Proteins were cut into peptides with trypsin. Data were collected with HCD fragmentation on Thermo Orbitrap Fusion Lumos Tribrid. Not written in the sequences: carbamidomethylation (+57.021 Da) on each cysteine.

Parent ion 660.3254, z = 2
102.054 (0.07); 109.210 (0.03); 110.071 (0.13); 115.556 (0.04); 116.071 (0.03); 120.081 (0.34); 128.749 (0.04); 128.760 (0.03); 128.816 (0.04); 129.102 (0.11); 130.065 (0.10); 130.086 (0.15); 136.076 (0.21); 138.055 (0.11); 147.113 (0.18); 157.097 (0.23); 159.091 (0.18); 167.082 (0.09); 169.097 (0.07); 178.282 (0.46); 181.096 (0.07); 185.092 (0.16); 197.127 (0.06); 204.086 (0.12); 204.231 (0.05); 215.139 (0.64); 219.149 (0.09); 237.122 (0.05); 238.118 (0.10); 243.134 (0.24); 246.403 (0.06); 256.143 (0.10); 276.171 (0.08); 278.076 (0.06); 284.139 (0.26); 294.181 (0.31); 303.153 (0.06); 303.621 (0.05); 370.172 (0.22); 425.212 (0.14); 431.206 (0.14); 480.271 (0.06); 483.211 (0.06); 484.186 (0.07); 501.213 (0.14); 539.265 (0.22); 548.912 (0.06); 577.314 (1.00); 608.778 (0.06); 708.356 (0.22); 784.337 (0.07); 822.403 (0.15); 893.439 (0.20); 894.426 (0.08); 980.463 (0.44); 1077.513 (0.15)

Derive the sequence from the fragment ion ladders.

The precursor is at m/z 660.3254, its charge is 2+, and its neutral mass is 1318.636 Da.

Reading the y ions from the C-terminus, with water plus a proton (19.018) as the start:
y1 147.113: +128.095 = K
y2 294.181: +147.068 = F
y4 577.314: +283.133 = a gap that may be P + W (this step gives no order)
y5 708.356: +131.042 = M
y6 822.403: +114.047 = N
y7 893.439: +71.036 = A
y8 980.463: +87.024 = S
y9 1077.513: +97.050 = P
MH+ exceeds the last y ion by 242.13, corresponding to a gap that may be E + L/I, or K + N (this step gives no order)

Together the steps give {242.13}PSANM{283.133}FK, with each open stretch written as its mass.

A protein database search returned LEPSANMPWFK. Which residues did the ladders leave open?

242.13 Da is LE, whose residues add up to 242.127.
283.133 Da is PW, whose residues add up to 283.132.
Its calculated mass is 1318.638 Da, and the precursor gives 1318.636.

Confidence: 99%
Peaks accounted for: 102.054 -> immonium E; 120.081 -> immonium F; 129.102 -> y1-H2O+; 130.086 -> y1-NH3+; 147.113 -> y1+; 157.097 -> int(PS-CO); 159.091 -> immonium W; 167.082 -> int(PS-H2O); 185.092 -> int(PS); 215.139 -> a2+; 243.134 -> b2+; 256.143 -> int(PW-CO); 276.171 -> y2-H2O+; 284.139 -> int(PW); 294.181 -> y2+; 370.172 -> int(PSAN); 431.206 -> int(PWF); 501.213 -> int(PSANM); 539.265 -> y9++; 577.314 -> y4+; 708.356 -> y5+; 822.403 -> y6+; 893.439 -> y7+; 980.463 -> y8+; 1077.513 -> y9+